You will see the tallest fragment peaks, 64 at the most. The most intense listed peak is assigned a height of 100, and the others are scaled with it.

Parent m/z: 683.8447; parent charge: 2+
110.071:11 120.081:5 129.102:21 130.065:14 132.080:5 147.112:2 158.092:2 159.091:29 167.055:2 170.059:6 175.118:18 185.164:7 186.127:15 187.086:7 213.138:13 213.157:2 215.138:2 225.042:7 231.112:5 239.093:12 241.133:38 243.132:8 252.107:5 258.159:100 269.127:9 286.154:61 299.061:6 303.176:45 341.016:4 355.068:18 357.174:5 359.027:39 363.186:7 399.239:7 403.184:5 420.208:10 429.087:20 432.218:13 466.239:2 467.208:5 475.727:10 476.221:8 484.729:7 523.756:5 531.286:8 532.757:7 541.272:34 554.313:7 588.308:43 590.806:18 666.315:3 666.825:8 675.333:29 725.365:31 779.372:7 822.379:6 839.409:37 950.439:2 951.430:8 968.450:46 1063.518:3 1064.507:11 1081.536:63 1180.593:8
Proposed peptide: WVIENHGVEQR - 0.99
Mods: none
Elemental formula: C60H91N19O18
Theoretical neutral mass: 1365.6789 Da
Intensity explained: 71%
Backbone bonds with an ion: 10 of 10
Protein: Phosphomevalonate kinase (PMVK, Q15126)
Location: 166-176
Taxon: Homo sapiens
Interpreted peaks:
| m/z | ion |
|---|---|
| 110.071 | imm(H) |
| 158.092 | y1-NH3 |
| 159.091 | imm(W) |
| 175.118 | y1 |
| 185.164 | int(VI-CO) |
| 213.157 | int(VI) |
| 215.138 | int(IE-CO) |
| 243.132 | int(IE) |
| 252.107 | int(NH) |
| 258.159 | a2 |
| 286.154 | b2 |
| 303.176 | y2 |
| 357.174 | int(IEN) |
| 363.186 | y6(2+) |
| 399.239 | b3 |
| 420.208 | y7(2+) |
| 432.218 | y3 |
| 475.727 | y8-H2O(2+) |
| 476.221 | y8-NH3(2+) |
| 484.729 | y8(2+) |
| 523.756 | b9-H2O(2+) |
| 531.286 | y4 |
| 532.757 | b9(2+) |
| 541.272 | y9(2+) |
| 588.308 | y5 |
| 590.806 | y10(2+) |
| 675.333 | parent-NH3(2+) |
| 725.365 | y6 |
| 822.379 | y7-NH3 |
| 839.409 | y7 |
| 950.439 | y8-H2O |
| 951.430 | y8-NH3 |
| 968.450 | y8 |
| 1063.518 | y9-H2O |
| 1064.507 | b9 |
| 1081.536 | y9 |
| 1180.593 | y10 |

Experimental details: The biological source of the sample is Homo sapiens. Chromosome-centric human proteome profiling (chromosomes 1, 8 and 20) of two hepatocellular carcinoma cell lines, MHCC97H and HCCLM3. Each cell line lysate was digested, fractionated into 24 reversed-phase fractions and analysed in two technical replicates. Peptide fragmentation: HCD.